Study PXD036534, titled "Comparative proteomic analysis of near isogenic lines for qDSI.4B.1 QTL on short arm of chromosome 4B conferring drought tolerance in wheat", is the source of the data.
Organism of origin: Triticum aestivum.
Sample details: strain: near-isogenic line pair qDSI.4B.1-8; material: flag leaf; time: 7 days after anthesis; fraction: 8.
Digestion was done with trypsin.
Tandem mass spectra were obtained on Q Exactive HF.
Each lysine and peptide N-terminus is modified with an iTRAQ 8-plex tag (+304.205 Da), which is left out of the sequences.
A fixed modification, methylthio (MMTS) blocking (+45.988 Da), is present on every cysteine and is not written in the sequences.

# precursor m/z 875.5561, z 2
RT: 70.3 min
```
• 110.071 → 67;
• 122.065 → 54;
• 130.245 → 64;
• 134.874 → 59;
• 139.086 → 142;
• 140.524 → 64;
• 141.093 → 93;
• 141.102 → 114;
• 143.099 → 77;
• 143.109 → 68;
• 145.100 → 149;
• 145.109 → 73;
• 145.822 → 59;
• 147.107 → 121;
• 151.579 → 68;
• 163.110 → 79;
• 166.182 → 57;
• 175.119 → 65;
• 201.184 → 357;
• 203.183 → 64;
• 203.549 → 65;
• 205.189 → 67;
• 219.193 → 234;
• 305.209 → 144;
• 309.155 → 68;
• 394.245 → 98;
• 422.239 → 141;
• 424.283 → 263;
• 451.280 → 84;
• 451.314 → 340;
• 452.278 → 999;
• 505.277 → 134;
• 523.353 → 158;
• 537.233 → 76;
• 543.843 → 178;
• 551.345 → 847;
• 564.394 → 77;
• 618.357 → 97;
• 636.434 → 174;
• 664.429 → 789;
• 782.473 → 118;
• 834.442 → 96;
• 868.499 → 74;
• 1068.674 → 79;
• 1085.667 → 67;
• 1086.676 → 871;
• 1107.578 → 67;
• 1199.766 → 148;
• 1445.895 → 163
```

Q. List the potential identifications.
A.
1. FVLPPNLTLK - 99%

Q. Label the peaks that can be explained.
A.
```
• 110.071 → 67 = ?;
• 122.065 → 54 = ?;
• 130.245 → 64 = ?;
• 134.874 → 59 = ?;
• 139.086 → 142 = ?;
• 140.524 → 64 = ?;
• 141.093 → 93 = ?;
• 141.102 → 114 = ?;
• 143.099 → 77 = ?;
• 143.109 → 68 = ?;
• 145.100 → 149 = ?;
• 145.109 → 73 = ?;
• 145.822 → 59 = ?;
• 147.107 → 121 = ?;
• 151.579 → 68 = ?;
• 163.110 → 79 = ?;
• 166.182 → 57 = ?;
• 175.119 → 65 = ?;
• 201.184 → 357 = ?;
• 203.183 → 64 = ?;
• 203.549 → 65 = ?;
• 205.189 → 67 = ?;
• 219.193 → 234 = ?;
• 305.209 → 144 = tag ion;
• 309.155 → 68 = PPN internal;
• 394.245 → 98 = ?;
• 422.239 → 141 = LPPN internal;
• 424.283 → 263 = a1;
• 451.280 → 84 = ?;
• 451.314 → 340 = y1;
• 452.278 → 999 = b1;
• 505.277 → 134 = ?;
• 523.353 → 158 = a2;
• 537.233 → 76 = ?;
• 543.843 → 178 = y7++;
• 551.345 → 847 = b2;
• 564.394 → 77 = y2;
• 618.357 → 97 = ?;
• 636.434 → 174 = a3;
• 664.429 → 789 = b3;
• 782.473 → 118 = ?;
• 834.442 → 96 = ?;
• 868.499 → 74 = ?;
• 1068.674 → 79 = y7-H2O;
• 1085.667 → 67 = b7;
• 1086.676 → 871 = y7;
• 1107.578 → 67 = ?;
• 1199.766 → 148 = y8;
• 1445.895 → 163 = ?
```

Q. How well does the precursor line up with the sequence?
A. -2.1 ppm, based on a calculated m/z of 875.5580.

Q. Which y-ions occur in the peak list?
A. y1, y2, y7 and y8.